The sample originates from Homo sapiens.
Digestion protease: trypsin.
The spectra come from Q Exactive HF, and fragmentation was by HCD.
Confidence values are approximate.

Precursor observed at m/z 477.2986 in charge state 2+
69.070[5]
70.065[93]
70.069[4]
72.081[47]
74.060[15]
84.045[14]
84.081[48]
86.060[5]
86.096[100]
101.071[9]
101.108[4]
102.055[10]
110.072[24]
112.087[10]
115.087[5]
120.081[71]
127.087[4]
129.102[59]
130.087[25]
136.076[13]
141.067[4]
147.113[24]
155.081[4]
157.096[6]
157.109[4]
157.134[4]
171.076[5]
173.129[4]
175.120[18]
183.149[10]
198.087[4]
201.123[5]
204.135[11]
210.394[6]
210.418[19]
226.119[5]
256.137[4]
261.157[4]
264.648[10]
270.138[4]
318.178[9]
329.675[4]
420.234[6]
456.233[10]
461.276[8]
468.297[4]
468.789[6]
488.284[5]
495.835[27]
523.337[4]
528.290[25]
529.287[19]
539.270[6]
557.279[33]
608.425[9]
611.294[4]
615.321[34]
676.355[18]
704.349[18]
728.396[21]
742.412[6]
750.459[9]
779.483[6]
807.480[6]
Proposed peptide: RPIVGLGGGK (0.99)
Modifications: none
Theoretical neutral mass: 952.5818 Da
Precursor mass error: +0.9 ppm
Bonds covered: 6 of 9
Protein match: Four and a half LIM domains protein 3 (FHL3, Q13643)
Residues whose order the peaks leave open: R1-V4
Matched peaks:
69.070[5] [unknown]
70.065[93] [imm(P)]
70.069[4] [unknown]
72.081[47] [imm(V)]
74.060[15] [unknown]
84.045[14] [unknown]
84.081[48] [imm(K-NH3)]
86.060[5] [unknown]
86.096[100] [imm(L/I)]
101.071[9] [unknown]
101.108[4] [imm(K)]
102.055[10] [unknown]
110.072[24] [unknown]
112.087[10] [imm(R-NH3)]
115.087[5] [unknown]
120.081[71] [unknown]
127.087[4] [unknown]
129.102[59] [y1-H2O]
130.087[25] [y1-NH3]
136.076[13] [unknown]
141.067[4] [unknown]
147.113[24] [y1]
155.081[4] [unknown]
157.096[6] [unknown]
157.109[4] [unknown]
157.134[4] [unknown]
171.076[5] [unknown]
173.129[4] [unknown]
175.120[18] [unknown]
183.149[10] [unknown]
198.087[4] [unknown]
201.123[5] [unknown]
204.135[11] [y2]
210.394[6] [unknown]
210.418[19] [unknown]
226.119[5] [unknown]
256.137[4] [unknown]
261.157[4] [y3]
264.648[10] [unknown]
270.138[4] [unknown]
318.178[9] [y4]
329.675[4] [unknown]
420.234[6] [unknown]
456.233[10] [unknown]
461.276[8] [unknown]
468.297[4] [precursor-H2O^2+]
468.789[6] [precursor-NH3^2+]
488.284[5] [y6]
495.835[27] [unknown]
523.337[4] [b5]
528.290[25] [unknown]
529.287[19] [unknown]
539.270[6] [unknown]
557.279[33] [unknown]
608.425[9] [unknown]
611.294[4] [unknown]
615.321[34] [unknown]
676.355[18] [unknown]
704.349[18] [unknown]
728.396[21] [unknown]
742.412[6] [unknown]
750.459[9] [b8]
779.483[6] [unknown]
807.480[6] [b9]
Likely also present: RNANTFISPQQR [z=3] - y1 175.120, b4 456.233, y4 528.290, b5 557.279, y5 615.321, b6 704.349